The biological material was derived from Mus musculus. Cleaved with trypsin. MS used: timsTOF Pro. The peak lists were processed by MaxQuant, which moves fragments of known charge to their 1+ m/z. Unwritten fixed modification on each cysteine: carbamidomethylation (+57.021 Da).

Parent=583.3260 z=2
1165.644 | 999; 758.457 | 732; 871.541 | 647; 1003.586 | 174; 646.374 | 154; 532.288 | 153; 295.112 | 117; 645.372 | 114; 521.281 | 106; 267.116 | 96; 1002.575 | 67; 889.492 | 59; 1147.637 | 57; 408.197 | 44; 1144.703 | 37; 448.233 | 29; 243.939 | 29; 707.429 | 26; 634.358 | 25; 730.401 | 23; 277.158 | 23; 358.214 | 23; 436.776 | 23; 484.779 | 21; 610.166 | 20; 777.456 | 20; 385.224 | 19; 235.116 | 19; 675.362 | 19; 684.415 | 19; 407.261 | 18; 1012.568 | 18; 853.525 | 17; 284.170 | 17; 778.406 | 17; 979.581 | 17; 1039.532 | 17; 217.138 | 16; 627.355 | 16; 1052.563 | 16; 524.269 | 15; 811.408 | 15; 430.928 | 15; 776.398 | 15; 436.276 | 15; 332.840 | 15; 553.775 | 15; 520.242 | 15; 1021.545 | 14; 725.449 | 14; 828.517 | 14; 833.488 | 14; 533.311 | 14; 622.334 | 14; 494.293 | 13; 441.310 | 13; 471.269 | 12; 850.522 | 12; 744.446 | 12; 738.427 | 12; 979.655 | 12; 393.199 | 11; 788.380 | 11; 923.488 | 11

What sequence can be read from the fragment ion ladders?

The precursor is at m/z 583.3260, its charge is 2+, and its neutral mass is 1164.637 Da.

y series, reading in from the C-terminus, initial value water plus a proton (19.018):
y2 284.170: +265.152 = a gap consistent with H + K
y3 385.224: +101.054 = T
y4 532.288: +147.064 = F
y5 645.372: +113.084 = L/I
y6 758.457: +113.085 = L/I
y7 871.541: +113.084 = L/I
y8 1002.575: +131.034 = M
Subtract the last y ion from the whole peptide (MH+): 163.07 = Y

The b ions, taken from the N-terminus, build up from a proton (1.007):
b2 295.112: +294.105 = a gap consistent with F + M(+15.99), or M + Y
b3 408.197: +113.085 = L/I
b4 521.281: +113.084 = L/I
b5 634.358: +113.077 = L/I

Partial sequence: YMLLLFT(265.152 Da). I and L are not distinguished.

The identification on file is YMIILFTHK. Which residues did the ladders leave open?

HK weighs 265.154, for the gap of 265.152.
The peptide's calculated mass is 1164.637 Da.

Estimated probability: 99%
Fragment ions:
1165.64	prec
758.46	y6
871.54	y7
532.29	y4
295.11	b2
645.37	y5
521.28	b4
267.12	a2
1002.58	y8
408.20	b3
634.36	b5
358.21	internal MII
385.22	y3
853.53	y7-H2O
284.17	y2
627.36	y5-H2O
436.28	y7^2